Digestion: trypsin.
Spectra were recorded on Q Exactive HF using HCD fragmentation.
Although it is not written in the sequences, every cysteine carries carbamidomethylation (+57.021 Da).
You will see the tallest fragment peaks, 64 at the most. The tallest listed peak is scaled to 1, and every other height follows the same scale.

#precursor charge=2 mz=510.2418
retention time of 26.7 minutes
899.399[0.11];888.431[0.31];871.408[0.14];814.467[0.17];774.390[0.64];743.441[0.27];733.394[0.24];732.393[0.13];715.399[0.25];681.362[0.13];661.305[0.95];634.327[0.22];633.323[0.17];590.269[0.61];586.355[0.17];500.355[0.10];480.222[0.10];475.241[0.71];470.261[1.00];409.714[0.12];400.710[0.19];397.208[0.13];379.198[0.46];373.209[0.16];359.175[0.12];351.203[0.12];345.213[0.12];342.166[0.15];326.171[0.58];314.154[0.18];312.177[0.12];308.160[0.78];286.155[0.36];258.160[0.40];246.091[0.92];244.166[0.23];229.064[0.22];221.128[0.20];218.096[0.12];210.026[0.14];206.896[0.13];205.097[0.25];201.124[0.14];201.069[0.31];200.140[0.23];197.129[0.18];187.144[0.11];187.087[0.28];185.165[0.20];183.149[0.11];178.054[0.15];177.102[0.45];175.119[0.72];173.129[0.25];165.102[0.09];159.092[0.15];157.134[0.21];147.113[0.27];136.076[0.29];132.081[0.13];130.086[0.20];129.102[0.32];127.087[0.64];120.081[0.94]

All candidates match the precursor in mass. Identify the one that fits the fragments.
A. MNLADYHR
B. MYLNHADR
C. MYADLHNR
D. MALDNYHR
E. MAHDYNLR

MNLADYHR, option A. Compare the matched b and y ions: 9 for A, 2 for B, 2 for C, 4 for D and 2 for E.

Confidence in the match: 99%
Labelled peaks:
661.305	y5+
246.091	b2+
175.119	y1+
475.241	y3+
774.390	y6+
590.269	y4+
888.431	y7+
136.076	imm Y
229.064	b2-NH3+
871.408	y7-NH3+
312.177	y2+
218.096	a2+
359.175	b3+